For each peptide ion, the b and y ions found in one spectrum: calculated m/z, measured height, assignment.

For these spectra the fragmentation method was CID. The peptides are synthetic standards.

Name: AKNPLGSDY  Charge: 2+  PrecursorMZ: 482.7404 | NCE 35
182.081 | 45 "y1+"
200.139 | 37 "b2+"
206.121 | 1 "b4++"
291.174 | 1 "b6++"
297.108 | 39 "y2+"
314.182 | 26 "b3+"
334.690 | 1 "b7++"
384.140 | 18 "y3+"
392.203 | 41 "b8++"
411.235 | 4 "b4+"
441.162 | 82 "y4+"
447.222 | 17 "y8++"
524.319 | 100 "b5+"
554.246 | 8 "y5+"
581.341 | 22 "b6+"
651.298 | 48 "y6+"
668.373 | 23 "b7+"
765.341 | 85 "y7+"
783.400 | 57 "b8+"
893.436 | 3 "y8+"

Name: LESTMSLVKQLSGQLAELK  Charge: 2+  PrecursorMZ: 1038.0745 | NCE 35
330.166 | 2 "b3+"
389.239 | 10 "y3+"
431.214 | 4 "b4+"
460.277 | 16 "y4+"
495.270 | 1 "b9++"
559.300 | 4 "b10++"
562.254 | 5 "b5+"
573.361 | 16 "y5+"
649.286 | 4 "b6+"
657.393 | 3 "y12++"
659.358 | 4 "b12++"
701.419 | 7 "y6+"
757.451 | 15 "y14++"
758.441 | 36 "y7+"
762.370 | 11 "b7+"
808.440 | 18 "b15++"
822.971 | 6 "y15++"
845.473 | 71 "y8+"
861.439 | 17 "b8+"
873.495 | 17 "y16++"
908.480 | 25 "b17++"
917.011 | 69 "y17++"
958.557 | 55 "y9+"
965.022 | 11 "b18++"
981.532 | 9 "y18++"
989.534 | 13 "b9+"
1086.615 | 60 "y10+"
1117.592 | 26 "b10+"
1214.710 | 100 "y11+"
1230.676 | 28 "b11+"
1313.779 | 52 "y12+"
1317.708 | 16 "b12+"
1374.730 | 5 "b13+"
1426.863 | 18 "y13+"
1502.788 | 10 "b14+"
1513.895 | 22 "y14+"
1615.872 | 8 "b15+"
1644.935 | 4 "y15+"
1686.909 | 9 "b16+"
1745.983 | 1 "y16+"
1815.952 | 15 "b17+"
1833.015 | 3 "y17+"
1929.036 | 2 "b18+"

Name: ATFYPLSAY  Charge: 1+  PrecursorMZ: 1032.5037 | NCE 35
320.160 | 1 "b3+"
340.150 | 1 "y3+"
453.234 | 1 "y4+"
483.224 | 2 "b4+"
550.287 | 100 "y5+"
580.277 | 2 "b5+"
693.361 | 17 "b6+"
713.350 | 23 "y6+"
780.393 | 20 "b7+"
851.430 | 62 "b8+"
860.419 | 7 "y7+"
961.467 | 1 "y8+"

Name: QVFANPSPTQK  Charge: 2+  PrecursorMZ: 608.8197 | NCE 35
228.134 | 7 "b2+"
275.171 | 1 "y2+"
329.182 | 1 "y6++"
375.203 | 5 "b3+"
376.219 | 2 "y3+"
386.203 | 2 "y7++"
421.722 | 1 "y8++"
446.240 | 4 "b4+"
473.272 | 16 "y4+"
495.256 | 9 "y9++"
560.283 | 21 "b5+"
560.304 | 21 "y5+"
657.336 | 100 "b6+"
657.357 | 100 "y6+"
744.367 | 4 "b7+"
771.400 | 27 "y7+"
841.420 | 1 "b8+"
842.437 | 13 "y8+"
942.468 | 1 "b9+"
989.505 | 30 "y9+"
1070.526 | 2 "b10+"
1088.573 | 1 "y10+"

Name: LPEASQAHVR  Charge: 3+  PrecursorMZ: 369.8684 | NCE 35
175.119 | 1 "y1+"
206.127 | 1 "y3++"
211.144 | 4 "b2+"
241.645 | 1 "y4++"
274.187 | 1 "y2+"
305.675 | 1 "y5++"
340.187 | 1 "b3+"
349.191 | 3 "y6++"
384.709 | 8 "y7++"
411.224 | 3 "b4+"
411.246 | 3 "y3+"
417.709 | 1 "b8++"
449.230 | 23 "y8++"
467.243 | 1 "b9++"
482.283 | 2 "y4+"
497.757 | 100 "y9++"
498.256 | 100 "b5+"
610.342 | 1 "y5+"
626.314 | 1 "b6+"
697.352 | 1 "b7+"
697.374 | 1 "y6+"
768.411 | 1 "y7+"
834.410 | 1 "b8+"
897.454 | 1 "y8+"

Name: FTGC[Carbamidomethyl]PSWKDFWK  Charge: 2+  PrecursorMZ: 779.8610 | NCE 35
249.123 | 6 "b2+"
306.145 | 2 "b3+"
333.192 | 7 "y2+"
455.235 | 1 "y6++"
466.175 | 11 "b4+"
480.261 | 18 "y3+"
498.751 | 1 "y7++"
540.234 | 1 "b9++"
547.277 | 12 "y8++"
563.228 | 1 "b5+"
595.287 | 12 "y4+"
627.292 | 11 "y9++"
650.260 | 1 "b6+"
655.803 | 41 "y10++"
706.327 | 22 "y11++"
706.808 | 22 "b11++"
723.382 | 11 "y5+"
836.340 | 4 "b7+"
909.462 | 7 "y6+"
964.435 | 3 "b8+"
996.494 | 6 "y7+"
1079.462 | 20 "b9+"
1093.547 | 100 "y8+"
1226.530 | 13 "b10+"
1253.577 | 2 "y9+"
1310.599 | 12 "y10+"
1411.646 | 1 "y11+"
1412.609 | 14 "b11+"

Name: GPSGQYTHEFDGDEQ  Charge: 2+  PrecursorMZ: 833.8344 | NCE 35
242.114 | 1 "b3+"
276.119 | 2 "y2+"
299.135 | 1 "b4+"
391.146 | 2 "y3+"
427.194 | 4 "b5+"
448.167 | 6 "y4+"
479.207 | 1 "b9++"
539.210 | 1 "y9++"
552.741 | 2 "b10++"
563.194 | 12 "y5+"
590.257 | 6 "b6+"
610.254 | 8 "b11++"
620.741 | 1 "y10++"
638.765 | 2 "b12++"
684.771 | 1 "y11++"
691.305 | 5 "b7+"
696.279 | 59 "b13++"
710.263 | 14 "y6+"
713.281 | 2 "y12++"
756.797 | 1 "y13++"
760.800 | 100 "b14++"
805.324 | 4 "y14++"
828.363 | 1 "b8+"
839.305 | 1 "y7+"
957.406 | 24 "b9+"
976.364 | 17 "y8+"
1077.412 | 19 "y9+"
1104.474 | 45 "b10+"
1219.501 | 48 "b11+"
1240.475 | 15 "y10+"
1276.523 | 10 "b12+"
1368.534 | 2 "y11+"
1391.550 | 37 "b13+"
1425.555 | 5 "y12+"
1512.587 | 3 "y13+"
1520.592 | 32 "b14+"

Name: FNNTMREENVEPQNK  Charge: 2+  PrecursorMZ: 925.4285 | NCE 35
261.156 | 1 "y2+"
376.162 | 1 "b3+"
389.214 | 1 "y3+"
477.209 | 1 "b4+"
479.235 | 1 "y8++"
486.267 | 45 "y4+"
568.743 | 1 "b9++"
608.250 | 1 "b5+"
615.310 | 7 "y5+"
682.799 | 1 "b11++"
714.378 | 2 "y6+"
731.325 | 1 "b12++"
764.351 | 2 "b6+"
794.873 | 4 "y13++"
795.354 | 4 "b13++"
828.421 | 8 "y7+"
851.894 | 2 "y14++"
852.376 | 2 "b14++"
893.393 | 8 "b7+"
957.464 | 2 "y8+"
1022.436 | 7 "b8+"
1086.506 | 1 "y9+"
1136.479 | 6 "b9+"
1235.547 | 22 "b10+"
1242.607 | 2 "y10+"
1364.590 | 100 "b11+"
1373.648 | 1 "y11+"
1588.738 | 1 "y13+"
1589.701 | 5 "b13+"
1702.781 | 1 "y14+"
1703.744 | 1 "b14+"

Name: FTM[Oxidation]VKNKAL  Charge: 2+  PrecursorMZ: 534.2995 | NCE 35
203.139 | 8 "y2+"
223.142 | 1 "y4++"
249.123 | 10 "b2+"
287.190 | 1 "y5++"
312.165 | 1 "b5++"
331.234 | 3 "y3+"
336.724 | 1 "y6++"
369.186 | 2 "b6++"
396.159 | 9 "b3+"
410.241 | 23 "y7++"
433.234 | 17 "b7++"
445.277 | 11 "y4+"
460.765 | 18 "y8++"
468.752 | 100 "b8++"
495.227 | 11 "b4+"
573.372 | 16 "y5+"
623.322 | 2 "b5+"
672.440 | 14 "y6+"
737.365 | 5 "b6+"
819.476 | 12 "y7+"
865.460 | 12 "b7+"
920.523 | 1 "y8+"
936.497 | 1 "b8+"

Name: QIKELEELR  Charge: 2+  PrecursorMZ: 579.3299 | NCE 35
175.119 | 16 "y1+"
242.150 | 6 "b2+"
250.147 | 1 "b4++"
288.203 | 100 "y2+"
370.245 | 3 "b3+"
371.211 | 4 "b6++"
417.246 | 34 "y3+"
458.759 | 27 "y7++"
492.274 | 3 "b8++"
499.287 | 4 "b4+"
515.301 | 14 "y8++"
546.288 | 42 "y4+"
612.372 | 6 "b5+"
659.372 | 43 "y5+"
741.414 | 10 "b6+"
788.415 | 47 "y6+"
870.457 | 24 "b7+"
916.510 | 48 "y7+"
983.541 | 6 "b8+"
1029.594 | 1 "y8+"

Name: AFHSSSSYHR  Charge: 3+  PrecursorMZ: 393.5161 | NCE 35
156.593 | 3 "y2++"
175.119 | 9 "y1+"
219.113 | 10 "b2+"
238.124 | 7 "y3++"
265.622 | 1 "b5++"
281.640 | 8 "y4++"
309.138 | 8 "b6++"
312.178 | 20 "y2+"
325.156 | 7 "y5++"
356.172 | 15 "b3+"
368.672 | 7 "y6++"
412.188 | 38 "y7++"
434.185 | 4 "b8++"
443.204 | 1 "b4+"
475.241 | 17 "y3+"
480.718 | 100 "y8++"
502.715 | 4 "b9++"
530.236 | 2 "b5+"
554.252 | 5 "y9++"
562.273 | 10 "y4+"
617.268 | 1 "b6+"
649.305 | 3 "y5+"
704.300 | 2 "b7+"
736.337 | 3 "y6+"
823.369 | 2 "y7+"
867.363 | 1 "b8+"

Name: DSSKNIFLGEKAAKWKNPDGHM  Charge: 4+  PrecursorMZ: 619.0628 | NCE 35
203.066 | 2 "b2+"
230.086 | 1 "y4++"
266.790 | 1 "y7+++"
278.613 | 3 "y5++"
287.117 | 4 "y2+"
290.098 | 1 "b3+"
323.164 | 2 "b6++"
335.634 | 2 "y6++"
344.139 | 27 "y3+"
371.515 | 1 "y9+++"
395.194 | 1 "y10+++"
396.698 | 3 "b7++"
399.682 | 5 "y7++"
407.215 | 8 "b11+++"
418.193 | 5 "b4+"
430.894 | 2 "b12+++"
453.240 | 3 "b8++"
454.574 | 5 "b13+++"
459.166 | 6 "y4+"
461.571 | 10 "y12+++"
481.751 | 2 "b9++"
492.721 | 12 "y8++"
497.272 | 2 "b14+++"
504.586 | 5 "y13+++"
523.593 | 17 "y14+++"
532.236 | 11 "b5+"
546.272 | 14 "b10++"
556.218 | 61 "y5+"
559.298 | 15 "b15+++"
561.287 | 25 "y15+++"
592.287 | 23 "y10++"
610.310 | 89 "y16+++"
610.320 | 89 "b11++"
627.806 | 36 "y11++"
640.011 | 28 "b17+++"
645.320 | 26 "b6+"
648.005 | 13 "y17+++"
670.261 | 45 "y6+"
672.362 | 19 "b18+++"
681.357 | 10 "b13++"
686.019 | 50 "y18+++"
691.854 | 25 "y12++"
710.704 | 100 "b19+++"
728.718 | 27 "y19+++"
729.711 | 15 "b20+++"
745.404 | 29 "b14++"
756.375 | 13 "y13++"
757.728 | 39 "y20+++"
775.398 | 99 "b21+++"
784.886 | 58 "y14++"
792.389 | 21 "b7+"
798.356 | 13 "y7+"
838.444 | 13 "b15++"
841.428 | 32 "y15++"
902.491 | 9 "b16++"
905.473 | 12 "b8+"
914.962 | 18 "y16++"
959.513 | 4 "b17++"
962.494 | 6 "b9+"
971.504 | 2 "y17++"
984.436 | 8 "y8+"
1028.525 | 6 "y18++"
1065.553 | 2 "b19++"
1091.537 | 8 "b10+"
1092.573 | 5 "y19++"
1112.531 | 2 "y9+"
1183.568 | 2 "y10+"
1219.632 | 1 "b11+"
1254.605 | 1 "y11+"
1290.669 | 1 "b12+"
1361.706 | 1 "b13+"
1382.700 | 1 "y12+"

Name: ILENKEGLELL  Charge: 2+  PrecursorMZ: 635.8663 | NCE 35
227.175 | 23 "b2+"
245.186 | 17 "y2+"
356.218 | 15 "b3+"
364.203 | 1 "b6++"
374.229 | 9 "y3+"
449.256 | 3 "b8++"
470.261 | 7 "b4+"
487.313 | 3 "y4+"
513.777 | 52 "b9++"
522.782 | 10 "y9++"
544.334 | 5 "y5+"
570.319 | 100 "b10++"
579.324 | 15 "y10++"
598.356 | 11 "b5+"
673.377 | 10 "y6+"
727.398 | 10 "b6+"
784.420 | 8 "b7+"
801.472 | 8 "y7+"
897.504 | 32 "b8+"
915.515 | 22 "y8+"
1026.547 | 63 "b9+"
1044.557 | 64 "y9+"
1139.631 | 7 "b10+"
1157.641 | 3 "y10+"